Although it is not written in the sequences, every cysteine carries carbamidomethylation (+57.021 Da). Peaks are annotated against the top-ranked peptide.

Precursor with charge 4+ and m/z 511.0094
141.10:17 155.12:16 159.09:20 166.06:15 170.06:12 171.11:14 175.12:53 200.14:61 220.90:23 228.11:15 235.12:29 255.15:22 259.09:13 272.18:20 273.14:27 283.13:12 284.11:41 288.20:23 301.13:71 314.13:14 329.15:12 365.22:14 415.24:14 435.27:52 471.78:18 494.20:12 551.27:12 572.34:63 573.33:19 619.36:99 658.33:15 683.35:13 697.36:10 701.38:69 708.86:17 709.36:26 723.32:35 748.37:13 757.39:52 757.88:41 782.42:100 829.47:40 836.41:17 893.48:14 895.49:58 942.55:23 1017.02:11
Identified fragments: 175.12 y1+, 200.14 a2+, 288.20 y2+, 415.24 y6++, 435.27 y3+, 471.78 y7++, 572.34 y4+, 658.33 y10++, 701.38 y5+, 708.86 y11++, 748.37 y12-H2O++, 757.39 y12++, 829.47 y6+, 942.55 y7+
Leading candidate: NLYHPTDEELKEHFIR, 0.99
Molecular formula: C92H137N25O28; Mass error: +1.0 ppm; Bonds covered: 10 of 15; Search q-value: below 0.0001; From protein: Glucose-6-phosphate 1-dehydrogenase (zwf, O54537); Protein positions: 270-285; Species: Streptococcus pneumoniae; Observed mass: 2040.008 Da; Residues whose order the peaks leave open: N1-H4, D7-E9

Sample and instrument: Organisms in this study: Streptococcus pneumoniae TIGR4 and Streptococcus pneumoniae D39. The sample: strain: TIGR4; genotype: wild type; material: cell lysate; extract: size-exclusion fractions 4-5, >10 kDa, SDS-PAGE band. Enzyme used for proteolysis: trypsin. Acquired on Q Exactive HF.